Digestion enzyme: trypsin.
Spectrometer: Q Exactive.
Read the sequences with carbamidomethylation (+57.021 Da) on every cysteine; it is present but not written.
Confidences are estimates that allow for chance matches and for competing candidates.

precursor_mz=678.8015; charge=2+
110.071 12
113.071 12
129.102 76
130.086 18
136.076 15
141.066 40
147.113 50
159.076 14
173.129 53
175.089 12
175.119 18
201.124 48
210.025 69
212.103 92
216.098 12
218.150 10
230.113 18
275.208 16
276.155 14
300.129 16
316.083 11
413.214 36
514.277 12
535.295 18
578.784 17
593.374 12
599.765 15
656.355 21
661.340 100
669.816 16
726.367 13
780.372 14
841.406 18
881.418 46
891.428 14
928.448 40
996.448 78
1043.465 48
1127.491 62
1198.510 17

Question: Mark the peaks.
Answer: {"y1-H2O": 129.102, "y1-NH3": 130.086, "b2-H2O": 141.066, "y1": 147.113, "b2": 159.076, "b3-H2O": 212.103, "int(TN)": 216.098, "b3": 230.113, "y2": 275.208, "y4": 535.295, "y10^2": 599.765, "y6": 780.372, "y7": 881.418, "y8": 996.448, "y9": 1127.491, "y10": 1198.510}

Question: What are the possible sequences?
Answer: GTAMDTNMMEKK [99%]

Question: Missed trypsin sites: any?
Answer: n = 1; after K11.

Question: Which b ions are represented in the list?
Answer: b2 and b3.